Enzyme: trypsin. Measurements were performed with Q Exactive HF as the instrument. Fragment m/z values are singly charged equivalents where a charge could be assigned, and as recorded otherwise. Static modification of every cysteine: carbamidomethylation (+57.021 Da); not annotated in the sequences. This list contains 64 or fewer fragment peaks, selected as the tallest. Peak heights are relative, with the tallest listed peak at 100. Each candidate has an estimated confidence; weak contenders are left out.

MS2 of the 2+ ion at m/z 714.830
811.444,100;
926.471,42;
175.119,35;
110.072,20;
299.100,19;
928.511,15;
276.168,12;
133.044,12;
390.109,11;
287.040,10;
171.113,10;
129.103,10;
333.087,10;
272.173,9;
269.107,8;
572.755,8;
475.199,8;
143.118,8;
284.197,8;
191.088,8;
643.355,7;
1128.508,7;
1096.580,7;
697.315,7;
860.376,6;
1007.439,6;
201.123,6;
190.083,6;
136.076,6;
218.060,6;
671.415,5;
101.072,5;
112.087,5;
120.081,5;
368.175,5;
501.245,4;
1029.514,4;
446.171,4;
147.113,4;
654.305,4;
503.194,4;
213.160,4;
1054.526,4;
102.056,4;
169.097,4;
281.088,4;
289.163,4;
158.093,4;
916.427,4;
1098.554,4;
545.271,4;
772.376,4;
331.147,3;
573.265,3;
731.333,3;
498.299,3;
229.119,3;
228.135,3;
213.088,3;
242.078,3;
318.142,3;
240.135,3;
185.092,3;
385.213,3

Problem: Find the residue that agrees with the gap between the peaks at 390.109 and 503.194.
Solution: The residue matching the gap of 113.085 is leucine or isoleucine (L/I), residue mass 113.084.

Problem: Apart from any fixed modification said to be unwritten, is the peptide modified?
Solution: No.

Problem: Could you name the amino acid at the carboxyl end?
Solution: The residue is arginine (R).

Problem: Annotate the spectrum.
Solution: 175.119 y1, 272.173 y2, 643.355 y6, 811.444 y8, 926.471 y9, 1096.580 y11, 333.087 b3, 390.109 b4, 503.194 b5, 158.093 y1-17, 475.199 a5, 143.118 internal GI-28, 169.097 internal PA, 171.113 internal GI, 185.092 internal DP-28, 201.123 internal ID-28, 213.088 internal DP, 218.060 internal GC, 228.135 internal VQ, 229.119 internal ID, 331.147 internal CGI, 446.171 internal CGID, 101.072 imm(Q), 112.087 imm(R-17), 133.044 imm(C(cam))

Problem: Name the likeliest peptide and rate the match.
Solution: DGCGIDPAGSVQPR, 99%

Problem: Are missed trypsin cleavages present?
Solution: No, none.

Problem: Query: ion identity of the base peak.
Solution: m/z 811.444 is y8: the last 8 residues (PAGSVQPR), charge 1+.

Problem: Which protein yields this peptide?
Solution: FAD-dependent urate hydroxylase HpyO/Asp monooxygenase CreE-like FAD/NAD(P)-binding domain-containing protein (SRIMR7_37740, A0ABY3ZC80), residues 565 to 578.